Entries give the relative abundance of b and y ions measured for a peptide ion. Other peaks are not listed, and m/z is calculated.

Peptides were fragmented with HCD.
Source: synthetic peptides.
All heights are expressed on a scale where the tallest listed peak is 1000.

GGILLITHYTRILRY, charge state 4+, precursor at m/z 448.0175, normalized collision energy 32
peak 115.050 30 b2
peak 182.081 110 y1
peak 228.134 90 b3
peak 338.182 20 y2
peak 341.218 20 b4
peak 374.545 40 y8 3+
peak 408.228 90 y9 3+
peak 411.253 30 y6 2+
peak 445.923 90 y10 3+
peak 451.266 50 y3
peak 483.617 190 y11 3+
peak 484.629 20 b13 3+
peak 492.785 110 y7 2+
peak 521.312 160 y12 3+
peak 561.314 210 y8 2+
peak 564.350 40 y4
peak 611.838 890 y9 2+
peak 613.356 40 b11 2+
peak 668.380 1000 y10 2+
peak 724.922 380 y11 2+
peak 781.464 70 y12 2+

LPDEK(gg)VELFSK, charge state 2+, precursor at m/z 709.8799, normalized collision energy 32
peak 147.113 100 y1
peak 211.144 50 b2
peak 234.145 270 y2
peak 326.171 50 b3
peak 381.213 160 y3
peak 455.214 30 b4
peak 482.777 10 y7 2+
peak 494.297 100 y4
peak 547.298 10 y8 2+
peak 604.812 30 y9 2+
peak 623.340 120 y5
peak 653.338 1000 y10 2+
peak 697.352 60 b5
peak 722.408 140 y6
peak 796.420 40 b6
peak 925.463 100 b7
peak 964.546 90 y7
peak 1038.547 50 b8
peak 1093.589 90 y8
peak 1185.615 30 b9
peak 1208.616 190 y9
peak 1305.668 80 y10

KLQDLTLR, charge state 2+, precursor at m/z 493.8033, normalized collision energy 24
peak 175.119 171 y1
peak 242.186 237 b2
peak 288.203 39 y2
peak 370.245 92 b3
peak 373.214 53 y6 2+
peak 389.251 118 y3
peak 429.756 66 y7 2+
peak 502.335 408 y4
peak 598.356 39 b5
peak 617.362 355 y5
peak 699.404 26 b6
peak 745.420 1000 y6
peak 812.488 53 b7
peak 858.504 803 y7

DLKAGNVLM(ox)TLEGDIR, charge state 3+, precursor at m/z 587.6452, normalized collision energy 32
peak 175.119 120 y1
peak 229.118 130 b2
peak 288.203 1000 y2
peak 351.693 30 y6 2+
peak 403.230 30 y3
peak 460.251 420 y4
peak 479.755 40 b9 2+
peak 485.272 40 b5
peak 532.276 50 y9 2+
peak 589.294 1000 y5
peak 599.315 40 b6
peak 698.383 270 b7
peak 702.378 420 y6
peak 766.909 60 y14 2+
peak 803.426 830 y7
peak 811.467 260 b8
peak 950.461 210 y8
peak 958.503 120 b9
peak 1059.550 80 b10
peak 1063.545 70 y9

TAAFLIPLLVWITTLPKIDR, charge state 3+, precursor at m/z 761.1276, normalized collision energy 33
peak 173.092 710 b2
peak 175.119 260 y1
peak 244.129 770 b3
peak 290.146 120 y2
peak 391.198 350 b4
peak 403.230 100 y3
peak 472.282 30 y8 2+
peak 504.282 340 b5
peak 528.824 40 y9 2+
peak 617.366 70 b6
peak 621.864 100 y10 2+
peak 628.378 440 y5
peak 671.398 120 y11 2+
peak 727.940 190 y12 2+
peak 741.462 160 y6
peak 784.482 30 y13 2+
peak 833.009 930 y14 2+
peak 842.509 280 y7
peak 889.551 210 y15 2+
peak 943.557 930 y8
peak 1019.627 30 y17 2+
peak 1056.641 670 y9
peak 1242.720 1000 y10
peak 1341.789 410 y11
peak 1454.873 110 y12
peak 1665.010 90 y14

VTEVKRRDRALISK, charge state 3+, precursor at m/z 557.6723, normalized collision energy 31
peak 147.113 667 y1
peak 201.123 167 b2
peak 234.145 500 y2
peak 401.743 167 y7 2+
peak 435.269 167 b7 2+
peak 492.783 1000 b8 2+
peak 570.833 83 b9 2+
peak 662.894 167 b11 2+
peak 671.425 250 y11 2+
peak 687.451 333 y6
peak 719.436 417 b12 2+
peak 735.947 500 y12 2+
peak 762.952 250 b13 2+
peak 786.471 583 y13 2+

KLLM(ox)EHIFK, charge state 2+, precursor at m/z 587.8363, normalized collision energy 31
peak 147.113 564 y1
peak 242.186 182 b2
peak 294.181 1000 y2
peak 355.270 55 b3
peak 384.707 418 b6 2+
peak 407.265 164 y3
peak 441.249 218 b7 2+
peak 467.247 36 y7 2+
peak 514.784 164 b8 2+
peak 523.789 109 y8 2+
peak 544.324 200 y4
peak 631.348 55 b5
peak 673.367 182 y5
peak 768.407 600 b6
peak 820.402 200 y6
peak 881.491 491 b7
peak 933.486 709 y7
peak 1028.560 182 b8
peak 1046.570 437 y8

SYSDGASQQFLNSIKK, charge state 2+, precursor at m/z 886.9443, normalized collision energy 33
peak 147.113 343 y1
peak 251.103 1000 b2
peak 275.208 743 y2
peak 338.135 200 b3
peak 388.292 143 y3
peak 453.162 86 b4
peak 475.324 371 y4
peak 510.183 86 b5
peak 581.220 114 b6
peak 589.367 514 y5
peak 596.838 57 y10 2+
peak 660.867 114 y12 2+
peak 668.252 57 b7
peak 702.451 343 y6
peak 718.381 86 y13 2+
peak 761.897 114 y14 2+
peak 796.311 29 b8
peak 849.519 371 y7
peak 924.369 29 b9
peak 977.578 257 y8
peak 1105.636 143 y9
peak 1192.668 428 y10
peak 1263.706 86 y11
peak 1320.727 86 y12
peak 1435.754 29 y13
peak 1522.786 57 y14

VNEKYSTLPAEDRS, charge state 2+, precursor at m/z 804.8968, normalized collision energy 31
peak 214.119 256 b2
peak 262.151 154 y2
peak 343.161 282 b3
peak 377.178 141 y3
peak 471.256 90 b4
peak 506.221 51 y4
peak 577.258 51 y5
peak 633.820 141 y11 2+
peak 634.320 423 b5
peak 674.310 1000 y6
peak 698.341 103 y12 2+
peak 721.352 64 b6
peak 755.363 141 y13 2+
peak 787.394 269 y7
peak 888.442 269 y8
peak 935.483 115 b8
peak 975.474 885 y9
peak 1138.537 936 y10
peak 1266.632 128 y11
peak 1395.675 77 y12